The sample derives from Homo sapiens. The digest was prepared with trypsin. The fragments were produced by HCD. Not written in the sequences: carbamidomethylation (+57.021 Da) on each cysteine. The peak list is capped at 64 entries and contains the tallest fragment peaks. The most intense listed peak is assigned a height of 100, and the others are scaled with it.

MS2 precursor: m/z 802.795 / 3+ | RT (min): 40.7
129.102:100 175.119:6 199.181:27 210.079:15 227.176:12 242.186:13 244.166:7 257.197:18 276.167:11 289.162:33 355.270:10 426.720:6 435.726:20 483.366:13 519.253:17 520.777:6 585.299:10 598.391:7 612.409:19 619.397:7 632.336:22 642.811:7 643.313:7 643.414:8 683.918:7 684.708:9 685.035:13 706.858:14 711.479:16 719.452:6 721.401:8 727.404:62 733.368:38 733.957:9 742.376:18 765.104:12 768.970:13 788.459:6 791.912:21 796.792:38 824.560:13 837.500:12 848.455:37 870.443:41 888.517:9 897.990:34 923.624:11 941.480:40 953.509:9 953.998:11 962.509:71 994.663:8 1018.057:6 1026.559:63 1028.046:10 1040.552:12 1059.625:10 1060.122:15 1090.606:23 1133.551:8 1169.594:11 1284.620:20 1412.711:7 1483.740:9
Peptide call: ILKKEVIVAKDEVAHTLTENR
Certainty: almost certain, 99%
Lower-ranked matches: none in contention
Chemical formula: C106H184N30O33
Monoisotopic mass: 2405.3642 Da
Intensity explained: 79%
Protein: RAC-alpha serine/threonine-protein kinase (AKT1, P31749)
Neutral mass: 2405.363 Da
Order not shown by the fragments: T18-E19
Peak assignments: {"175.119": "y1+", "199.181": "a2+", "227.176": "b2+", "242.186": "b4++", "257.197": "int KK", "289.162": "y2+", "355.270": "b3+", "426.720": "y7-H2O++", "435.726": "y7++", "483.366": "b4+", "519.253": "y4+", "520.777": "y9++", "585.299": "y10++", "612.409": "b5+", "619.397": "b11++", "632.336": "y5+", "642.811": "y11++", "643.313": "y11++ 13C", "683.918": "b12++", "684.708": "y18+++", "706.858": "y12++", "711.479": "b6+", "727.404": "y19+++", "733.368": "y13-H2O++", "742.376": "y13++", "765.104": "y20+++", "768.970": "b14++", "791.912": "y14++", "796.792": "precursor-H2O+++", "824.560": "b7+", "837.500": "b15++", "848.455": "y15++", "870.443": "y7+", "897.990": "y16++", "923.624": "b8+", "941.480": "y8+", "953.509": "y17-H2O++", "953.998": "y17-NH3++", "962.509": "y17++", "994.663": "b9+", "1026.559": "y18++", "1040.552": "y9+", "1090.606": "y19++", "1169.594": "y10+", "1284.620": "y11+", "1412.711": "y12+", "1483.740": "y13+"}